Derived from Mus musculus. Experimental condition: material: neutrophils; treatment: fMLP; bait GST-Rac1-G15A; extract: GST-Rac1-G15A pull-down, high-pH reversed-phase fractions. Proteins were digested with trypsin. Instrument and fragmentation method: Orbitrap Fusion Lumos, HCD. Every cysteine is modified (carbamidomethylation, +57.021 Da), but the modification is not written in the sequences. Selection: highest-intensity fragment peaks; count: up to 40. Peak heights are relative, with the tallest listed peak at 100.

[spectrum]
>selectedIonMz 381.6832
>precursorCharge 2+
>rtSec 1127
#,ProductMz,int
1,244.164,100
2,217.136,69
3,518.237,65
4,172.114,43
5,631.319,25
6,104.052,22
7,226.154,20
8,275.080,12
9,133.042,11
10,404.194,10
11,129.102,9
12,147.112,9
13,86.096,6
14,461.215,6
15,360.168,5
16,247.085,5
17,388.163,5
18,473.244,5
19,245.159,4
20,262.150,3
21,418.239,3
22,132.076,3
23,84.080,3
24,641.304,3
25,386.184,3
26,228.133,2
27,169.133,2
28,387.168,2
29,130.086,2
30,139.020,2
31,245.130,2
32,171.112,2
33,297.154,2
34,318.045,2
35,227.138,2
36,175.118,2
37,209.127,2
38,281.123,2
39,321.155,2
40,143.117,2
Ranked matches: {"MLGGCPK": 0.99}
PTMs: only the fixed ones | Precursor error: -6.0 ppm | Bonds covered: 6 of 6 | Protein: Glutathione S-transferase class-mu 26 kDa isozyme (P08515) | Location: 81-87 | Species: Schistosoma japonicum | Cleavage: one end was not made by the enzyme | Order not fixed by the main ion series: none
Fragment ions: y2 (244.164), a2 (217.136), y5 (518.237), y6 (631.319), immonium M (104.052), y2-H2O (226.154), int(GGC) (275.080), immonium C(cam) (133.042), y3 (404.194), y1-H2O (129.102), y1 (147.112), immonium L/I (86.096), y4 (461.215), int(LGGC) (388.163), immonium K-NH3 (84.080), y3-H2O (386.184), int(LGG) (228.133), y3-NH3 (387.168), y1-NH3 (130.086), b2 (245.130), int(LG) (171.112), y2-NH3 (227.138), int(LG-CO) (143.117)